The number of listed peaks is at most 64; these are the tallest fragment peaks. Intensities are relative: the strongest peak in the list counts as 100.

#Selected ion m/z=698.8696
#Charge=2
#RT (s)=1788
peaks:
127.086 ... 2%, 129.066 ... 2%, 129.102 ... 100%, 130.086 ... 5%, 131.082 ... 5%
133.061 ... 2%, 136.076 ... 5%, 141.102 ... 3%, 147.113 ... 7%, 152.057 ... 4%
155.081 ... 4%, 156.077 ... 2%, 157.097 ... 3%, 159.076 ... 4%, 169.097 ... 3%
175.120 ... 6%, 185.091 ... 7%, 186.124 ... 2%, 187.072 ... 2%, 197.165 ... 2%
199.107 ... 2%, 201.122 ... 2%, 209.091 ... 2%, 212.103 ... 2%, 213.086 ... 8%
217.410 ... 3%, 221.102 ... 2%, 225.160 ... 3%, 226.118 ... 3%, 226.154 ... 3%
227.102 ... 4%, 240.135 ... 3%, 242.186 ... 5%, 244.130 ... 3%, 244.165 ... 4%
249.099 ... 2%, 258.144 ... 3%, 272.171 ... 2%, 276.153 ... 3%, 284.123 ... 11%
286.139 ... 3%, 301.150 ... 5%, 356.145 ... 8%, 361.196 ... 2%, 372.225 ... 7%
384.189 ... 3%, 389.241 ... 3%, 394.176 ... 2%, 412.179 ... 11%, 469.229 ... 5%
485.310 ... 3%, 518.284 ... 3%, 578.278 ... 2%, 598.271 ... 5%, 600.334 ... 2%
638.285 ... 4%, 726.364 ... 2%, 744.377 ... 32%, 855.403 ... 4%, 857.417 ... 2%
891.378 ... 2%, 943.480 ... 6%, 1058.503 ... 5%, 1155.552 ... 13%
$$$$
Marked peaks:
147.113,y1 +K
276.153,y2 +E
389.241,y3 +L
518.284,y4 +E
744.377,y6 +PE
943.480,y8 +AQ
1058.503,y9 +D
1155.552,y10 +P
578.278,y10^2
242.186,b2 +LK
129.102,y1-18
130.086,y1-17
258.144,y2-18
726.364,y6-18
855.403,y7-17
225.160,b2-17
284.123,PDA internal
356.145,PEE internal
412.179,PDAQ internal
469.229,PEEL internal
598.271,PEELE internal
Candidate: LKPDAQPEELEK, probability 99%
Chemical formula: C61H101N15O22 | Calculated mass: 1395.7246 Da | Cleavages seen: 8 of 11 | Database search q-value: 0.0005 | From protein: Inhibitor I9 domain-containing protein (IFM60648_02395, A0ABQ0ZXH9) | Residues: 8-19 | Specificity: one end was not made by the enzyme

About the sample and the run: Proteins were proteolysed with trypsin. For these measurements the instrument was Q Exactive HF.